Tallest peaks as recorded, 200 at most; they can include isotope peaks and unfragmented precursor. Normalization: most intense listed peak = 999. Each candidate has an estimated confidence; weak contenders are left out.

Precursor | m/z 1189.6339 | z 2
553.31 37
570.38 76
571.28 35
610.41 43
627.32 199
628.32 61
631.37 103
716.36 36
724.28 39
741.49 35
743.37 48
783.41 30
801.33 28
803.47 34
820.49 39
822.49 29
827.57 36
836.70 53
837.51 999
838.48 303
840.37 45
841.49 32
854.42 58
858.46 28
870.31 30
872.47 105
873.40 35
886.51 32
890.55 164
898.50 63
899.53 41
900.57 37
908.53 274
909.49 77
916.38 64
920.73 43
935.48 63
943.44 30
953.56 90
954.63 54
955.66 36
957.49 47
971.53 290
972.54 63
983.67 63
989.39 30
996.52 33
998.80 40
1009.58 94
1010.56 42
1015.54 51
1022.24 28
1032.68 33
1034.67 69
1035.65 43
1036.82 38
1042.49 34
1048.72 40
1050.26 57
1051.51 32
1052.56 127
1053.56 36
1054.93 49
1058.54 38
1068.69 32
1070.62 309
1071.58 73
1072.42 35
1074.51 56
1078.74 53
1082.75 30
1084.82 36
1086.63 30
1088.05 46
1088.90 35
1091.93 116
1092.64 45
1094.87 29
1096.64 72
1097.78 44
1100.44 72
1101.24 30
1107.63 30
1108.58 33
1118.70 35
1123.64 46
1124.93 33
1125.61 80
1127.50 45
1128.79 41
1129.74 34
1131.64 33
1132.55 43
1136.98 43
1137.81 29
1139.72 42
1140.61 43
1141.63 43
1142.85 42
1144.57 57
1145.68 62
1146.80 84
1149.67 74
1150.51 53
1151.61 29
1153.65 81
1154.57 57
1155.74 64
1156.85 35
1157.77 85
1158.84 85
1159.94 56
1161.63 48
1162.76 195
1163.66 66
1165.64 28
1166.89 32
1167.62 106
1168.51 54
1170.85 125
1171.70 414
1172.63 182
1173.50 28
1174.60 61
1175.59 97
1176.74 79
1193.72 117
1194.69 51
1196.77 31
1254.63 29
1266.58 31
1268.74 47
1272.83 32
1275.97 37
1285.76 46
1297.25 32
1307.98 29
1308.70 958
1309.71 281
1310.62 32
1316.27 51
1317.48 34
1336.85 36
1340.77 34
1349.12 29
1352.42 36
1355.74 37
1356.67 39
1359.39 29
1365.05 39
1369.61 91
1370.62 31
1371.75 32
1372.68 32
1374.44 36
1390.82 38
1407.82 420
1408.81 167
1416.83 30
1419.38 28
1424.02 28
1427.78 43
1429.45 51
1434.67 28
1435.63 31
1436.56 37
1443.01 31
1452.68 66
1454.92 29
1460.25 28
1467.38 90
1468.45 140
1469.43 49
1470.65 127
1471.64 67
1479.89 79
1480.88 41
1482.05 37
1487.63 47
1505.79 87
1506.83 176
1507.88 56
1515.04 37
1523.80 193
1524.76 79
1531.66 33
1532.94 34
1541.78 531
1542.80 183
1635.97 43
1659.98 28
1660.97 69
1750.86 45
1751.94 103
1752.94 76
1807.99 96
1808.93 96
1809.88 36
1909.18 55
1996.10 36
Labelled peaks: 837.51 = y8; 1308.70 = y13; 1541.78 = b16; 1407.82 = y14; 1070.62 = b11; 838.48 = y8 M+1; 971.53 = b10; 1309.71 = y13 M+1; 908.53 = y9; 627.32 = y6; 1523.80 = b16-H2O; 1542.80 = b16 M+1; 1506.83 = y15; 1408.81 = y14 M+1; 890.55 = y9-H2O; 1052.56 = b11-H2O; 1470.65 = b15; 1193.72 = y12; 1167.62 = b12-H2O; 872.47 = b9; 1751.94 = b18; 1175.59 = y12-H2O; 1807.99 = y18; 1009.58 = y10; 1369.61 = b14; 953.56 = b10-H2O; 1524.76 = b16-H2O M+1; 909.49 = y9 M+1; 570.38 = y5; 1752.94 = b18 M+1; 1071.58 = b11 M+1; 1096.64 = y11; 1471.64 = b15 M+1; 972.54 = b10 M+1; 854.42 = b9-H2O; 1507.88 = y15 M+1; 1168.51 = b12-H2O M+1; 954.63 = b10-H2O M+1; 1194.69 = y12 M+1; 743.37 = b8; 1750.86 = y17; 1097.78 = y11 M+1; 1635.97 = y16; 1010.56 = y10 M+1; 820.49 = y8-NH3; 1996.10 = y20; 1053.56 = b11-H2O M+1; 873.40 = b9 M+1; 1370.62 = b14 M+1
Proposed peptide: VAVLSTGDEVVDPSTAPLGPGQIR
How sure: firm
Mods: none
Mass error: +1.8 ppm
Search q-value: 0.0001
Measured neutral mass: 2377.253 Da

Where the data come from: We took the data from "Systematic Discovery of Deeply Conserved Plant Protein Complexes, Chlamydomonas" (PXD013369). The sample is from Chlamydomonas reinhardtii. Conditions of this sample: run type: fraction series; material: whole cells; fraction: 50. Digest: trypsin. Ion dissociation was performed by CID. Fragment masses are of low resolution, good to about 0.5 m/z.